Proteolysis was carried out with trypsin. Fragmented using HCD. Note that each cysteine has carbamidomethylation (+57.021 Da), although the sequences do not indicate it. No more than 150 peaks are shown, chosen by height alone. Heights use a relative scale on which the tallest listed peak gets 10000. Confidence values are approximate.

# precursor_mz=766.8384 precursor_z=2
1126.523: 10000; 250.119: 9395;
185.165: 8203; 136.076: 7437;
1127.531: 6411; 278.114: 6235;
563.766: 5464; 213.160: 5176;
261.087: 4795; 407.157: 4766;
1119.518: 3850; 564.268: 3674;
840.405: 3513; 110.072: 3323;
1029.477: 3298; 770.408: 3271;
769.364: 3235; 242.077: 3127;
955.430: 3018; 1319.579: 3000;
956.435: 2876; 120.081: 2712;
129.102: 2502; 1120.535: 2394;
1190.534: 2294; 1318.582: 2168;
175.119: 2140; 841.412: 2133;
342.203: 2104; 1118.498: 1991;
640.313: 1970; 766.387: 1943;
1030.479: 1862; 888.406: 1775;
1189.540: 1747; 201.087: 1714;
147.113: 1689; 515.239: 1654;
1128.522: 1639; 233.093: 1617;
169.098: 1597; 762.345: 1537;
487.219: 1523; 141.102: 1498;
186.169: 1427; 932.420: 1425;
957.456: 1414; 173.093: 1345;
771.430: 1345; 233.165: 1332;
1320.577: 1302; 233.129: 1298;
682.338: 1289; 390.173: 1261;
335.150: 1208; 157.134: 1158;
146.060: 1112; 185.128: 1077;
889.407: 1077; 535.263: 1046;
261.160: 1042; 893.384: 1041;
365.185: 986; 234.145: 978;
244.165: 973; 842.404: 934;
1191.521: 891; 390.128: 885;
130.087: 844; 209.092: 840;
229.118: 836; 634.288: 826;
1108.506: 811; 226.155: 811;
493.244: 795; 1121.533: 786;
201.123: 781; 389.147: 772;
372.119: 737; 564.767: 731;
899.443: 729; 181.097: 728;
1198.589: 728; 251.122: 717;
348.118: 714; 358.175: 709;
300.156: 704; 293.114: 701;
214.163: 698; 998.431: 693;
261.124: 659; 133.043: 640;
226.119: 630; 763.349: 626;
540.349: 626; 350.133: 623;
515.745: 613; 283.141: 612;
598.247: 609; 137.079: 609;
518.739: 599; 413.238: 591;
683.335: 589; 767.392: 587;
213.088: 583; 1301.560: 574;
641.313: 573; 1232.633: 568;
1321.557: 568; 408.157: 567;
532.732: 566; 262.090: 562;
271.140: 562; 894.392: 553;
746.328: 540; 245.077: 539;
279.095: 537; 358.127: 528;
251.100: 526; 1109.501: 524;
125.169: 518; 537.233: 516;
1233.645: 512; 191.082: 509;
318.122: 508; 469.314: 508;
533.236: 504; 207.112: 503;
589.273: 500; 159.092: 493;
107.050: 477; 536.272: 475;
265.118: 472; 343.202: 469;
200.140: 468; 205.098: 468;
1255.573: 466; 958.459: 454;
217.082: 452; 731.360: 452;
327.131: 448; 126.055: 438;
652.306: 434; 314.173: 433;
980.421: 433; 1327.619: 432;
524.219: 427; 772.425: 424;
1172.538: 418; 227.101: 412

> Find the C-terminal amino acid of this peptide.
That is lysine (K).

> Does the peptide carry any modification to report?
No, there is none to report.

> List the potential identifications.
NYEPPYEFQMSK
Posterior probability: 0.99

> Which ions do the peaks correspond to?
ion	m/z
imm(F)	120.081
y1-H2O	129.102
y1-NH3	130.087
imm(Y)	136.076
imm(Y) isotope	137.079
y1	147.113
int(EP-H2O)	209.092
int(EP)	227.101
int(PY-CO)	233.129
y2	234.145
a2	250.119
a2 isotope	251.122
b2-NH3	261.087
int(PY)	261.124
b2-NH3 isotope	262.090
int(YE-CO)	265.118
b2	278.114
int(YE)	293.114
int(PPY)	358.175
y3	365.185
b3-H2O	389.147
b3-NH3	390.128
b3	407.157
b3 isotope	408.157
int(YEPP)	487.219
y4	493.244
y8++	515.239
y8++ isotope	515.745
int(PYEF)	537.233
y9++	563.766
y9++ isotope	564.268
y9++ 2nd isotope	564.767
int(PPYEF)	634.288
y5	640.313
y5 isotope	641.313
int(PPYEFQ)	762.345
int(PPYEFQ) isotope	763.349
y7	932.420
y8	1029.477
y8 isotope	1030.479
y9-H2O	1108.506
y9-H2O isotope	1109.501
y9	1126.523
y9 isotope	1127.531
y10	1255.573

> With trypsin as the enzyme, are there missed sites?
None.

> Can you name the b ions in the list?
b2 and b3.

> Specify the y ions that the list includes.
y1, y2, y3, y4, y5, y7, y8, y9 and y10.